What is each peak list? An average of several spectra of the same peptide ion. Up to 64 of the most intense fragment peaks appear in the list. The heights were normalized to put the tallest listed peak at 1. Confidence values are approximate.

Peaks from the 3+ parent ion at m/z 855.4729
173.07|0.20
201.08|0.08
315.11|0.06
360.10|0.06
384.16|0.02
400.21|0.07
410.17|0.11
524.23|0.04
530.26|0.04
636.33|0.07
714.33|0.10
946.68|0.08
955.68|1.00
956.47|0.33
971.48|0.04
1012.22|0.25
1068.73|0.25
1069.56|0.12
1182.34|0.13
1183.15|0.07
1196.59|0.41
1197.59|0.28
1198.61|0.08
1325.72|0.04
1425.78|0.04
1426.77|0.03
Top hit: TVGGILLPSTAQ[Deamidated]TKPQGGEVVAVGAGR
Confidence in the match: low
Close rivals: TVGGILLPSTAQTKPQ[Deamidated]GGEVVAVGAGR (very low)
The fragments leave the site open.
Peak labels for the first candidate: {"173.07": "a2", "201.08": "b2", "315.11": "b4", "360.10": "y4", "400.21": "a5", "410.17": "b5-H2O", "524.23": "b6-NH3", "530.26": "y6", "636.33": "b7-H2O", "955.68": "y20²⁺", "971.48": "y11", "1012.22": "y21²⁺", "1068.73": "y22²⁺", "1182.34": "y25²⁺", "1196.59": "y13", "1197.59": "y13 13C", "1425.78": "y15", "1426.77": "y15 13C"}

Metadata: Species of origin: Zea mays. Dissociation method: HCD. The fragment scans are low resolution (about ±0.5 m/z).